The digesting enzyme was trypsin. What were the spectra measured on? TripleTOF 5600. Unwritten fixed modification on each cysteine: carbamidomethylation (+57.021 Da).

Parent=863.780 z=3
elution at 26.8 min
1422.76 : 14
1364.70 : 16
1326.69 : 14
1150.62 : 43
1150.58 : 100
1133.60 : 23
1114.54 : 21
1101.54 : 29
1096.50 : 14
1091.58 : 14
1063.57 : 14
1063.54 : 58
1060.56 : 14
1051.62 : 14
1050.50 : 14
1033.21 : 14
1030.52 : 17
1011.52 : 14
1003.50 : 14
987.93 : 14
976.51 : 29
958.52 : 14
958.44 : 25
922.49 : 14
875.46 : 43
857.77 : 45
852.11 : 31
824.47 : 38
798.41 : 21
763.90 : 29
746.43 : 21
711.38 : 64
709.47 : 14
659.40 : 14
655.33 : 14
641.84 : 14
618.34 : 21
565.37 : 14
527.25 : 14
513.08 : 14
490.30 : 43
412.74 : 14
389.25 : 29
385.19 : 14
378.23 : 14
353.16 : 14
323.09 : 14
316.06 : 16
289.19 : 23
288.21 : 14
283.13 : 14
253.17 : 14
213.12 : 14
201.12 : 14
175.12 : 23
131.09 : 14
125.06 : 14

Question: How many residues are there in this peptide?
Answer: Residues: 23.

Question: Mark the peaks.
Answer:
ion	m/z
y1 +R	175.12
y2 +I	288.21
y3 +T	389.25
y4 +T	490.30
y6 +QQ	746.43
y7 +E	875.46
y8 +T	976.51
y9 +S	1063.54
y10 +S	1150.58
y12 +TL	1364.70
b8	824.47
b12	1326.69
y8-H2O	958.52
b13-NH3	1422.76
prec-H2O^3	857.77
internal-PLSND	527.25

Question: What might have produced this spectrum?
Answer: IPLSNDLASWQTLSSTEQQTTIR - near certain, 98%

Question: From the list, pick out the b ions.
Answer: b8 and b12.